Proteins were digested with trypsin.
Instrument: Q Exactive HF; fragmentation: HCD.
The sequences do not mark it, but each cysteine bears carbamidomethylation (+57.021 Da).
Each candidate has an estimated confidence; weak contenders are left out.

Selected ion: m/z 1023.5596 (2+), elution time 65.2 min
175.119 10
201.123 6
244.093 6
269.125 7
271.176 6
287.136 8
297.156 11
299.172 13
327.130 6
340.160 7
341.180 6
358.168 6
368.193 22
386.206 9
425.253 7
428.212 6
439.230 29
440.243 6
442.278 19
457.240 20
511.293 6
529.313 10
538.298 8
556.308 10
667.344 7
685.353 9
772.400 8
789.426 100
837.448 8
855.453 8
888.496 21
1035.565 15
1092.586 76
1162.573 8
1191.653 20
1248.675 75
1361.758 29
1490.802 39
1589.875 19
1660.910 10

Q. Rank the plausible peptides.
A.
  SAVGAAVELGVGFVPYSPLGR: 99%

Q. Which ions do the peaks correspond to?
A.
y1: 175.119
b4-H2O: 297.156
int. AVGA: 299.172
b5-H2O: 368.193
b5: 386.206
y4-NH3: 425.253
b6-H2O: 439.230
y4: 442.278
b6: 457.240
y5: 529.313
b7-H2O: 538.298
b7: 556.308
b8-H2O: 667.344
b8: 685.353
y7-NH3: 772.400
y7: 789.426
b10-H2O: 837.448
b10: 855.453
y8: 888.496
y9: 1035.565
y10: 1092.586
y11: 1191.653
y12: 1248.675
y13: 1361.758
y14: 1490.802
y15: 1589.875
y16: 1660.910

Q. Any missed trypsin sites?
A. Zero missed sites.

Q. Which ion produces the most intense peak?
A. The ion y7 accounts for m/z 789.426: the last 7 residues (PYSPLGR), charge 1+.